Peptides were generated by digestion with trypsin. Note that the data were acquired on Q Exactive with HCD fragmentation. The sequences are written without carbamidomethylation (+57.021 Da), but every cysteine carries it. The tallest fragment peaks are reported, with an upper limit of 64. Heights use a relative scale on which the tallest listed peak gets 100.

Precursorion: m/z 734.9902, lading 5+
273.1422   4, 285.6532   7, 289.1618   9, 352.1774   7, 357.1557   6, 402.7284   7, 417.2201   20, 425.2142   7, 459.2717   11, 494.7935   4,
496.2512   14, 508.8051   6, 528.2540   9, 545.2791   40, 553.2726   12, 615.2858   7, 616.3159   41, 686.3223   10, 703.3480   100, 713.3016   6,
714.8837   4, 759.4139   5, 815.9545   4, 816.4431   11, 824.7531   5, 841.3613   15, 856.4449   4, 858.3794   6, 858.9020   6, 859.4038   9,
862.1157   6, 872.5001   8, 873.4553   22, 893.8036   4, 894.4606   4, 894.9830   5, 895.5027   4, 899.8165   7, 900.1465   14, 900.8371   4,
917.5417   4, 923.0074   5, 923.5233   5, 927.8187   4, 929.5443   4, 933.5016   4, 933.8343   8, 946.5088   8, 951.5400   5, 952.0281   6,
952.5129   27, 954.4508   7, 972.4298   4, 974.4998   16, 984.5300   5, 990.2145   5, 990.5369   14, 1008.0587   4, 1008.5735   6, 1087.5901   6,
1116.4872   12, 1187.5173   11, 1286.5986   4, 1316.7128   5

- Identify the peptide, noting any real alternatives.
  HSSLAGCQIINYRTDAKQKWLLLTGISAQQNR, 0.99

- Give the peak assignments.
  273.1422 y4^2+, 289.1618 y2, 352.1774 y6^2+, 357.1557 b7^2+, 417.2201 y3, 425.2142 b4, 496.2512 b5, 528.2540 y4-NH3, 545.2791 y4, 553.2726 b6, 616.3159 y5, 686.3223 y6-NH3, 703.3480 y6, 713.3016 b7, 841.3613 b8, 858.9020 b15^2+, 859.4038 b15^2+ M+1, 862.1157 b22^3+, 873.4553 y8, 899.8165 b23^3+, 900.1465 b23^3+ M+1, 933.5016 b24^3+, 933.8343 b24^3+ M+1, 952.5129 b25^3+, 954.4508 b9, 974.4998 y9, 1087.5901 y10

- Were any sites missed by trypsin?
  The chain stayed uncut after R13, K17 and K19, which makes 3.

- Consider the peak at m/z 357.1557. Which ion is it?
  That's b7^2+ at m/z 357.1557, in other words the first 7 residues (HSSLAGC), charge 2+.